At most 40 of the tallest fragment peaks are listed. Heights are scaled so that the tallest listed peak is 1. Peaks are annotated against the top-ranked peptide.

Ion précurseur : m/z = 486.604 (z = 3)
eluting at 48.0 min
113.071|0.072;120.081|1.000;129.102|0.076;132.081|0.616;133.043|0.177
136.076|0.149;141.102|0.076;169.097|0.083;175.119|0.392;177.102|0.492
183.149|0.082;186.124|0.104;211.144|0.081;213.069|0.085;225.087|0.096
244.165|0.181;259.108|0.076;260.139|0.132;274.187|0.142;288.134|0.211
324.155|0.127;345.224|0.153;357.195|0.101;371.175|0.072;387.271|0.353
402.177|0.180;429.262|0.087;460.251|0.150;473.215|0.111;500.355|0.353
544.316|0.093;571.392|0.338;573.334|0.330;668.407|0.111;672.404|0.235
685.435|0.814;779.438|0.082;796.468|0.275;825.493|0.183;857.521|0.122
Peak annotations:
  133.043 a1
  175.119 y1
  274.187 y2
  345.224 y3
  371.175 b3
  429.262 y7++
  460.251 y4
  544.316 y9++
  573.334 y5
  672.404 y6
  857.521 y7
Leading candidate: C[Carbamidomethyl]PLMVK[Carbamidomethyl]VLDAVR [0.90]
Modified residues: carbamidomethylation on C1 and carbamidomethylation on K6 | Formula: C63H112N18O17S2 | Calculated monoisotopic mass: 1456.7894 Da | Cleavages seen: 8 of 11 | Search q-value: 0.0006 | Order taken from the database: C1-L3, M4-V5

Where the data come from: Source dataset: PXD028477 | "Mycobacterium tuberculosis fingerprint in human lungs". The study covers Homo sapiens and Mycobacterium tuberculosis H37Rv. Sample conditions: material: exhaled breath condensate; extract: total protein, trypsin digest. Proteins were subjected to digestion with trypsin. The mass spectrometer used for acquisition was Q Exactive HF-X.